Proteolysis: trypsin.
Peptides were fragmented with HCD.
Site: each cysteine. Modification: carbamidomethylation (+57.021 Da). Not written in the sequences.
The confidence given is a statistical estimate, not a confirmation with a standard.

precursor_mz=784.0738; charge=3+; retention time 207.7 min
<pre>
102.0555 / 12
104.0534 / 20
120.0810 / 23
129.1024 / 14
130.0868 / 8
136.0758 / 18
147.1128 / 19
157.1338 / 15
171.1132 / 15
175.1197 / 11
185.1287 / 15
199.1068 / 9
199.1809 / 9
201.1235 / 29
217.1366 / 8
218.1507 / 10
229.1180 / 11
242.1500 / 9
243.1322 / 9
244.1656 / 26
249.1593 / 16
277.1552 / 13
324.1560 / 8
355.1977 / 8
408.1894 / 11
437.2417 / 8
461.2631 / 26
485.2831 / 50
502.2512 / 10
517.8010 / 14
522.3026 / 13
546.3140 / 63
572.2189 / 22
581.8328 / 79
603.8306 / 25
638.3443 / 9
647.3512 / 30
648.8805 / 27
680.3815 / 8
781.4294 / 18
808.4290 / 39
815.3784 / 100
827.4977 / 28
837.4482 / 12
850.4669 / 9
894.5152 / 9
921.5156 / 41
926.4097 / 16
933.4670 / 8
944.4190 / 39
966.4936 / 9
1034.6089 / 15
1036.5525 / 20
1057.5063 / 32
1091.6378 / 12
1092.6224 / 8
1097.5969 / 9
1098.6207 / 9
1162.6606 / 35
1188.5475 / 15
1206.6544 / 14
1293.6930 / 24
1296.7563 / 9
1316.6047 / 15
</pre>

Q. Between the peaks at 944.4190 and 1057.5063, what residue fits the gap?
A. The observed gap, 113.0873, agrees with the residue mass of leucine or isoleucine (L/I), 113.0841.

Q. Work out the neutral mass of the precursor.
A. Neutral mass: 2349.200 Da; formula: (m/z − 1.00728) × 3.

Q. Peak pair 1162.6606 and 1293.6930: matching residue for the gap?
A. Gap: 131.0324 | Match: methionine (M) | Residue mass: 131.0405

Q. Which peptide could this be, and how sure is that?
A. {"RSLQPPELIGAMLEPTDEEPK": "99%"}

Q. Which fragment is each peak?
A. y7 = 815.3784 | b11²⁺ = 581.8328 | b10²⁺ = 546.3140 | b4 = 485.2831 | b8 = 921.5156 | y8 = 944.4190 | b7 = 808.4290 | b11 = 1162.6606 | y9 = 1057.5063 | b12²⁺ = 647.3512 | int. SL = 201.1235 | y2 = 244.1656 | b8²⁺ = 461.2631 | b12 = 1293.6930 | int. PTDEE = 572.2189 | imm M = 104.0534 | y1 = 147.1128 | y8-H2O = 926.4097 | b9 = 1034.6089 | y10 = 1188.5475 | int. IG = 171.1132 | y12 = 1316.6047 | y1-H2O = 129.1024 | b9²⁺ = 517.8010 | imm E = 102.0555 | y7²⁺ = 408.1894 | y4 = 502.2512 | int. EL = 243.1322 | int. LQ = 242.1500 | int. PT = 199.1068 | b12-H2O²⁺ = 638.3443 | y1-NH3 = 130.0868 | int. PPE = 324.1560 | y3-H2O = 355.1977 | y17²⁺ = 933.4670 | int. PPEL = 437.2417